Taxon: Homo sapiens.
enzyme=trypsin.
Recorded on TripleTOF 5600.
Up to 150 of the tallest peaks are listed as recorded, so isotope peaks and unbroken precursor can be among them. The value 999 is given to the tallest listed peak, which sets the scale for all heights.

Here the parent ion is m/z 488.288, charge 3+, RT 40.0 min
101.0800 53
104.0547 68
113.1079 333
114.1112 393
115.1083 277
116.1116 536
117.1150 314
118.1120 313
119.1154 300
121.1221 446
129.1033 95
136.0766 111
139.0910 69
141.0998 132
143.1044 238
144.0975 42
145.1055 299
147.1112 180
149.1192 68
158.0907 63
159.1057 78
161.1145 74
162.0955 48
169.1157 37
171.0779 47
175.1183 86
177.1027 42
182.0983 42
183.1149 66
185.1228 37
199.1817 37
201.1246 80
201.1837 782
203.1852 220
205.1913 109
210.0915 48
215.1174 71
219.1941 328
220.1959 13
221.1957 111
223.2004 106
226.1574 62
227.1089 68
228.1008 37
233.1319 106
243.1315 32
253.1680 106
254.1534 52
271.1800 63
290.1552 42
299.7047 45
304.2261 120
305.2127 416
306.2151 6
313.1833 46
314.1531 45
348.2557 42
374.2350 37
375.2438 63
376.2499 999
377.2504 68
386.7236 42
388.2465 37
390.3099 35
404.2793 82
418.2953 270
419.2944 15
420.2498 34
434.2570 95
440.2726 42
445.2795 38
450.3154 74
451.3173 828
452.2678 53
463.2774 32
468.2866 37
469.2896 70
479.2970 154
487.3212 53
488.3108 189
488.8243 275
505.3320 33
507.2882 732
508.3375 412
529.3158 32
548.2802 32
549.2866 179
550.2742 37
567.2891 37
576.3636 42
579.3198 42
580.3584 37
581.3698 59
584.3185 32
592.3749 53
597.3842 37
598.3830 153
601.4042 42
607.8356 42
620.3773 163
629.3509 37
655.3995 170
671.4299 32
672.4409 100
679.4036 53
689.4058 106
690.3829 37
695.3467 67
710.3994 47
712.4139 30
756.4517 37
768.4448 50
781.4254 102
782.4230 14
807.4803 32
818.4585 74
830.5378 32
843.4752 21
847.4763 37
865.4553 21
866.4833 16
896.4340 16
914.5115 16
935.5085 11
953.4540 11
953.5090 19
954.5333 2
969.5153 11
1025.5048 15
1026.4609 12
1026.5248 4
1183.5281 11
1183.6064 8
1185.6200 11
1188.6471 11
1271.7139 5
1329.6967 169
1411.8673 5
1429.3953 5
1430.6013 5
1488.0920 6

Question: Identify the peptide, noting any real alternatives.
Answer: [iTRAQ8plex]-AMLSTGFK[iTRAQ8plex]
How sure: very high

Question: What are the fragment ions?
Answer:
- b1, 376.25
- y1, 451.32
- b2, 507.29
- reporter ion, 116.11
- reporter ion, 121.12
- whole tag, 305.21
- reporter ion, 114.11
- reporter ion, 113.11
- reporter ion, 117.12
- reporter ion, 118.11
- reporter ion, 119.12
- reporter ion, 115.11
- y3, 655.40
- b3, 620.38
- a2, 479.30
- y2, 598.38
- imm M, 104.05
- b1 M+1, 377.25
- a3, 592.37
- a1, 348.26
- y4, 756.45
- y5, 843.48
- whole tag M+1, 306.22

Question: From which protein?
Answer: Carbamoyl-phosphate synthase [ammonia], mitochondrial (CPS1, P31327), residues 1349 to 1356; it is shared, with other genes numbering 1.

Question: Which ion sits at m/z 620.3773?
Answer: The peak at m/z 620.3773 comes from b3, that is, the first 3 residues (AML), charge 1+.

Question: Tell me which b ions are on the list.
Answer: b1, b2 and b3.